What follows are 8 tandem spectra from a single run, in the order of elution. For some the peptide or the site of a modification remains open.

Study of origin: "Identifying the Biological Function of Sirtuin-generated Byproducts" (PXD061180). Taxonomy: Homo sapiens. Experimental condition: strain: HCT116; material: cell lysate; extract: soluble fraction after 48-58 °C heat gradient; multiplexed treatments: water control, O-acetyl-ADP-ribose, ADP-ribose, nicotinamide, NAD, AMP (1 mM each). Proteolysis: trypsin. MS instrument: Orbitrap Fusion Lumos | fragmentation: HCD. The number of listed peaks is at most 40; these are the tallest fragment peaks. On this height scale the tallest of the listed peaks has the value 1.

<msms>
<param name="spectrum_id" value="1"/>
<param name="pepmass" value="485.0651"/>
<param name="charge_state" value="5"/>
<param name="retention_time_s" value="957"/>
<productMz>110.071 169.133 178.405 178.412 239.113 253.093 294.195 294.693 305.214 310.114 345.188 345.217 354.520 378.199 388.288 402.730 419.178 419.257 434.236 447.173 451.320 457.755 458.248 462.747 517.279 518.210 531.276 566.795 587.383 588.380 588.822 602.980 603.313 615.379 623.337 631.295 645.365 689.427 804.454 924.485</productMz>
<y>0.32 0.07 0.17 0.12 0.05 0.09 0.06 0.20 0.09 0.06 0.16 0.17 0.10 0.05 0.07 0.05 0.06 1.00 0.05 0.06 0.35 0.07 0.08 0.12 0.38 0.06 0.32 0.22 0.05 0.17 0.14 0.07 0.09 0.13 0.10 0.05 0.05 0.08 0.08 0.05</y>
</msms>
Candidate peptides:
  (tmtpro)-NPVHN(deam)GHALLMQDTHK(tmtpro) - probable, 95%
Organism: Homo sapiens
Ion assignments: 110.071 immonium H; 239.113 TH internal; 253.093 HN(deam) internal; 294.693 y2^2; 305.214 tag ion; 310.114 HN(deam)G internal; 345.217 y3^2; 354.520 b7^3; 378.199 b8^3; 402.730 y4^2; 419.257 b1; 434.236 b5^2; 447.173 HN(deam)GH internal; 451.320 y1; 457.755 y5-18^2; 458.248 y5-17^2; 462.747 b6^2; 531.276 b7^2; 566.795 b8^2; 587.383 a3; 588.380 y2; 588.822 y7^2; 602.980 y13^3; 603.313 y13^3 isotope; 615.379 b3; 623.337 b9^2; 645.365 y8^2; 689.427 y3; 804.454 y4; 924.485 b6

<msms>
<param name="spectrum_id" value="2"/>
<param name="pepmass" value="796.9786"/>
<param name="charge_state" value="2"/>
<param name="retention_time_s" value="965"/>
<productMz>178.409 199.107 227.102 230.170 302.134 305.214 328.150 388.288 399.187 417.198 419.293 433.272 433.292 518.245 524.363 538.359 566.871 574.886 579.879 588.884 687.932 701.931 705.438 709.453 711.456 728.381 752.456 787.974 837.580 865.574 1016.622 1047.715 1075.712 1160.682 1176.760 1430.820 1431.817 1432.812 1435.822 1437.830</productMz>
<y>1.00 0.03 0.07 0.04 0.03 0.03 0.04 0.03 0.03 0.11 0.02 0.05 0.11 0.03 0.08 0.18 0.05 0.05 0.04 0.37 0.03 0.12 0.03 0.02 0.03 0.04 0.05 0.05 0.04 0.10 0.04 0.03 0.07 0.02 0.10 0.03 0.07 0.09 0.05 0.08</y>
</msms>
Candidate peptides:
  (tmtpro)-QK(tmtpro)PITPETA - confident, 99%
Organism: Homo sapiens
Ion assignments: 199.107 TP internal; 227.102 PE internal; 302.134 y3-18; 305.214 tag ion; 328.150 TPE internal; 399.187 y4-18; 417.198 y4; 433.272 b1; 518.245 y5; 538.359 b4^2; 579.879 b5-18^2; 588.884 b5^2; 701.931 b7^2; 728.381 y7; 752.456 b8^2; 787.974 parent-18^2; 837.580 a2; 865.574 b2; 1047.715 a4; 1075.712 b4; 1160.682 y8; 1176.760 b5

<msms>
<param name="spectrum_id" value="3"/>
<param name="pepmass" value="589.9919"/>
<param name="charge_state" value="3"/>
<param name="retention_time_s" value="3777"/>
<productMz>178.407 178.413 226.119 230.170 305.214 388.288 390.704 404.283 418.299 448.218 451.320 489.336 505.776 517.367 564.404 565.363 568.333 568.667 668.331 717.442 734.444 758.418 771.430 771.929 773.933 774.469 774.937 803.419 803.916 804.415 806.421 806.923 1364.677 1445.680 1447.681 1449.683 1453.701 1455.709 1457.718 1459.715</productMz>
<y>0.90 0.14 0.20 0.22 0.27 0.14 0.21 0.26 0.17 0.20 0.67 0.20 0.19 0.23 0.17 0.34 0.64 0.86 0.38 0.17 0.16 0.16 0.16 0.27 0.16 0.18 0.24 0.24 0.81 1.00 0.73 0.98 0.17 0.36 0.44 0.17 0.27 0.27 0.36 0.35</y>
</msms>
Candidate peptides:
  (tmtpro)-VIAVADDFC(cam)K(tmtpro) plus a sodium ion in place of a proton (+21.982 Da), site not determined - possible, 40%
Ion assignments: 305.214 tag ion; 404.283 b1; 448.218 y4^2; 451.320 y1; 517.367 b2; 758.418 y3; 1364.677 y9

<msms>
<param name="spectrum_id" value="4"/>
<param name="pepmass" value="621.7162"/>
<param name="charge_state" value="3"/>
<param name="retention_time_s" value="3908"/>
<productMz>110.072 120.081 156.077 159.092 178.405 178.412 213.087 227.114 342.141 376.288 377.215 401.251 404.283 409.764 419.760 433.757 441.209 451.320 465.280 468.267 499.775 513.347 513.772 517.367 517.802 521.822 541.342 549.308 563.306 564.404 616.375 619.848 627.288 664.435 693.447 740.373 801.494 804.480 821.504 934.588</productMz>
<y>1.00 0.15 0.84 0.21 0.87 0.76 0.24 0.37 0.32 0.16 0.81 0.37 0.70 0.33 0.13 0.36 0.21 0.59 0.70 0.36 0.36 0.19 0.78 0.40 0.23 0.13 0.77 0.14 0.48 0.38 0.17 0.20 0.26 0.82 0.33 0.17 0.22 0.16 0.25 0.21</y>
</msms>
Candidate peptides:
  (tmtpro)-VLFHQLQEIK(tmtpro) - confident, 99%
Organism: Homo sapiens
Ion assignments: 110.072 immonium H; 120.081 immonium F; 376.288 a1; 401.251 b4^2; 404.283 b1; 451.320 y1; 465.280 b5^2; 517.367 b2; 521.822 b6^2; 564.404 y2; 664.435 b3; 693.447 y3; 801.494 b4; 804.480 y4-17; 821.504 y4; 934.588 y5

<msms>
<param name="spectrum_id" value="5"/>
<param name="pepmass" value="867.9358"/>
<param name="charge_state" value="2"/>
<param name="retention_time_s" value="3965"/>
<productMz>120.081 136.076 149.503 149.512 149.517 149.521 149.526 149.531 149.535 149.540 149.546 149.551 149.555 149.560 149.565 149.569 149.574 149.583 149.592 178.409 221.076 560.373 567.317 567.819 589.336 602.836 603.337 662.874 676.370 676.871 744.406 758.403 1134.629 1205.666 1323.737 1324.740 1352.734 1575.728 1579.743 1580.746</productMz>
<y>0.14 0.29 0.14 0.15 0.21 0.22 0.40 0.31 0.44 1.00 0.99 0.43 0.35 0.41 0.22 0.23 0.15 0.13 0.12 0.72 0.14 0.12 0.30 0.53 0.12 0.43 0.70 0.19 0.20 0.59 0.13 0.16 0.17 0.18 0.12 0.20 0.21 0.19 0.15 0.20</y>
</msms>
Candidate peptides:
  (tmtpro)-RGPFELEAFYSD - possible, 55%
Ion assignments: 120.081 immonium F; 136.076 immonium Y; 221.076 y2; 567.317 b7^2; 602.836 b8^2; 676.370 b9^2

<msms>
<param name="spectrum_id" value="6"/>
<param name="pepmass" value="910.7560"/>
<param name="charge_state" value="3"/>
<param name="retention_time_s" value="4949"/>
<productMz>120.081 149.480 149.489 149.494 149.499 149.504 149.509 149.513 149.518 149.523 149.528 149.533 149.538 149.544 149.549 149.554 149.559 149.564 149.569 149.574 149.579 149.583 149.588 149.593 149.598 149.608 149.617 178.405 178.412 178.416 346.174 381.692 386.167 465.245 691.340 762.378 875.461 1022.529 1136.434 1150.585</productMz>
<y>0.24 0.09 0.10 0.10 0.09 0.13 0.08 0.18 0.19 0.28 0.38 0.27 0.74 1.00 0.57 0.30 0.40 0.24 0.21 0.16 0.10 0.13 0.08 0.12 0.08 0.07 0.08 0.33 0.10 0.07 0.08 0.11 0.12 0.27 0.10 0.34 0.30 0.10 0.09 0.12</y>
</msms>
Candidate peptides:
  (tmtpro)-C(cam)PEALFQPSFLGM(ox)ESC(cam)GIHET - probable, 90%
Ion assignments: 120.081 immonium F; 386.167 y3; 465.245 b1; 691.340 b3; 762.378 b4; 875.461 b5; 1022.529 b6; 1136.434 y10; 1150.585 b7

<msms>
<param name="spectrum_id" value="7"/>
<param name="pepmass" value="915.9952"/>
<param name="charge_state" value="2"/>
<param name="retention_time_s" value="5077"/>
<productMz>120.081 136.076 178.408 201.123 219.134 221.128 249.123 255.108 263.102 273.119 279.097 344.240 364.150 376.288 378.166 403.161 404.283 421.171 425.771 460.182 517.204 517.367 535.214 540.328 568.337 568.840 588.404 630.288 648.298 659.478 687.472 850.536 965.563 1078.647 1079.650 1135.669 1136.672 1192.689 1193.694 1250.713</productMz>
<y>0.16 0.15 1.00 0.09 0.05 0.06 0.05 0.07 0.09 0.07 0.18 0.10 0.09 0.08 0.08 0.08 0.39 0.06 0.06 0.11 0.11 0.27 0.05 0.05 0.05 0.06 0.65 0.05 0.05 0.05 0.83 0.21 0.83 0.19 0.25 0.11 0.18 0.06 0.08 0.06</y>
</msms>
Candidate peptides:
  (tmtpro)-VIAVYDLGGGTFDIS - confident, 99%
Organism: Homo sapiens
Ion assignments: 120.081 immonium F; 136.076 immonium Y; 201.123 y2-18; 219.134 y2; 221.128 TF-28 internal; 249.123 TF internal; 263.102 FD internal; 273.119 GGGT internal; 279.097 YD internal; 364.150 TFD internal; 376.288 a1; 378.166 VYD internal; 404.283 b1; 421.171 GTFD internal; 517.367 b2; 588.404 b3; 659.478 a4; 687.472 b4; 850.536 b5; 965.563 b6; 1078.647 b7; 1079.650 b7 isotope; 1135.669 b8; 1192.689 b9; 1193.694 b9 isotope

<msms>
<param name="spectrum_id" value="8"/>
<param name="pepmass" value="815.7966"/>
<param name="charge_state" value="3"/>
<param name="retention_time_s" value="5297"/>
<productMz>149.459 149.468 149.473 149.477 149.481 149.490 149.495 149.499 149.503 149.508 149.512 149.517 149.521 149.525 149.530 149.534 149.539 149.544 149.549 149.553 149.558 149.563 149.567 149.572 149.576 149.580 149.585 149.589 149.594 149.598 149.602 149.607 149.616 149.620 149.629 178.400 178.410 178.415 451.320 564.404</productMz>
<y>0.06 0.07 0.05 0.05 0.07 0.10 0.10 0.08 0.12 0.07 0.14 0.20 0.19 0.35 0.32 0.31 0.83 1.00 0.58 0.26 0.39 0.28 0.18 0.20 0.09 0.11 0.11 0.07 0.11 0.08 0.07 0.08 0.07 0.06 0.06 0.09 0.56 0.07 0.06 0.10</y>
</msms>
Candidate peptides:
  (tmtpro)-SALDSTNVELAFETVLK(tmtpro) - possible, 40%
Ion assignments: 451.320 y1; 564.404 y2